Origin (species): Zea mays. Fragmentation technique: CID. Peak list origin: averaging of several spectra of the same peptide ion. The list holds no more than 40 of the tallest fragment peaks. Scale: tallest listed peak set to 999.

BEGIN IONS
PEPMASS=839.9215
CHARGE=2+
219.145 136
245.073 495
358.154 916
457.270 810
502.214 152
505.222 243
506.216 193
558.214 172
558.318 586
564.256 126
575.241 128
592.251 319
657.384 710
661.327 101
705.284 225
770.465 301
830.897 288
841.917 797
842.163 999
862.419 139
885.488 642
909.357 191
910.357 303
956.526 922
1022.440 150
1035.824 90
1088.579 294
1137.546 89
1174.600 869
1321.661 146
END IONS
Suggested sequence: DELFSMADIVTPNVK
Estimated confidence: 0.99
Mods: none; Chemical formula: C74H119N17O25S; Matched intensity: 70%; Order taken from the database: D1-E2, P12-K15
Peak identities: 956.53: y9 | 358.15: b3 | 1174.60: y11 | 457.27: y4 | 657.38: y6 | 885.49: y8 | 558.32: y5 | 245.07: b2 | 592.25: b5 | 770.47: y7 | 830.90: prec-H2O++ | 505.22: b4 | 705.28: b6-H2O | 909.36: b8 | 1022.44: b9 | 1321.66: y12 | 564.26: a5 | 661.33: y12++